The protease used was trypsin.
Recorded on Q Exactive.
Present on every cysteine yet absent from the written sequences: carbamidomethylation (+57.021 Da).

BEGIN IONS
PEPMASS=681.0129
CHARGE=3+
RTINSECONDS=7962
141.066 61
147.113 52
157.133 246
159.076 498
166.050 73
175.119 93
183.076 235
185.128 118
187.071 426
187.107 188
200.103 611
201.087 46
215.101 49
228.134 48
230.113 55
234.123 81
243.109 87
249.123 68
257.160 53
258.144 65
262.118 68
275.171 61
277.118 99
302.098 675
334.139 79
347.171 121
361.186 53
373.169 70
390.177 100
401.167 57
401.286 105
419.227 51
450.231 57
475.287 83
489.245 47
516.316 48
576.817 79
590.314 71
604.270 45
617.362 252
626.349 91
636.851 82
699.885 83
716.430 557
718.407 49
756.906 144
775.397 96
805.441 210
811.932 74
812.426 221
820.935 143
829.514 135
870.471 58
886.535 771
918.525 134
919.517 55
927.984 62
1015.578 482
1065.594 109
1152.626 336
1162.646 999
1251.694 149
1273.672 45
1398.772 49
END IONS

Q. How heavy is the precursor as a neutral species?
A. Mass (neutral) 2040.017 Da, computed as (m/z − 1.00728) × 3.

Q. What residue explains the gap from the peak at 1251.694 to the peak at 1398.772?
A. Difference 147.078, in line with phenylalanine (F) (residue mass 147.068).

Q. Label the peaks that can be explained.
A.
mz,ion
147.11,y_1
275.17,y_2
475.29,y_4
590.31,y_5
718.41,y_6
805.44,y_7
918.53,y_8
1065.59,y_9
1152.63,y_10
576.82,y_10++
1251.69,y_11
626.35,y_11++
1398.77,y_12
699.89,y_12++
756.91,y_13++
820.94,y_14++
870.47,y_15++
927.98,y_16++
187.07,b_2
302.10,b_3
401.17,b_4
257.16,y_2-H2O
258.14,y_2-NH3
811.93,y_14-H2O++
812.43,y_14-NH3++
159.08,a_2
373.17,a_4
361.19,int(NFV)
390.18,int(QNF)
489.25,int(VQNF)

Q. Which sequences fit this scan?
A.
* DADVQNFVSFISKDSIQK	99%